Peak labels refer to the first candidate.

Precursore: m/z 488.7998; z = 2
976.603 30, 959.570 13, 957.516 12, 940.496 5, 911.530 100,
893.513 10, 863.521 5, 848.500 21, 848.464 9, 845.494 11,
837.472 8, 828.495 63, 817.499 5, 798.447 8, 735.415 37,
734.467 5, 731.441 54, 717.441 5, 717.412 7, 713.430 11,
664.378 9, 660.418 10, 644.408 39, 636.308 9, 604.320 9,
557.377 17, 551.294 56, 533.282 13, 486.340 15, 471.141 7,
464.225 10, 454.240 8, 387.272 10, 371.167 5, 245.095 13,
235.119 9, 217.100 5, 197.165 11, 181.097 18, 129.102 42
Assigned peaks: y4 (454.240), y5 (551.294), b6 (660.418), y6 (664.378), b7 (717.441), y7 (735.415), a8 (817.499), b8 (845.494), y8 (848.500)
Assignment: KIALPHGQL [near certain]
Theoretical neutral mass: 975.5866 Da | Mass error: -1.5 ppm | Cleavages seen: 8 of 8 | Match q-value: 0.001 | Protein: Proline-rich nuclear receptor coactivator 1 (PNRC1, Q12796) | Stretches of unproven order: none
Likely interfering peptide: M[+15.9949]PSSAVRVL, 2+, precursor 488.27. Ions: b2 (245.095), y3 (387.272), y4 (486.340), y5 (557.377), y6 (644.408), y7 (731.441), y8 (828.495)

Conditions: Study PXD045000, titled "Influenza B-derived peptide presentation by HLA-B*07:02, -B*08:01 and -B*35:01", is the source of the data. Sample organism: Homo sapiens. Sample details: strain: C1R.B*07:02; material: B-lymphoblastoid cells; genotype: transfected with HLA-B*07:02; treatment: uninfected; extract: HLA class I peptides immunopurified with W6/32 antibody; fraction: pool 6. The experiment did not involve protease digestion of the sample. Acquisition instrument: Q Exactive.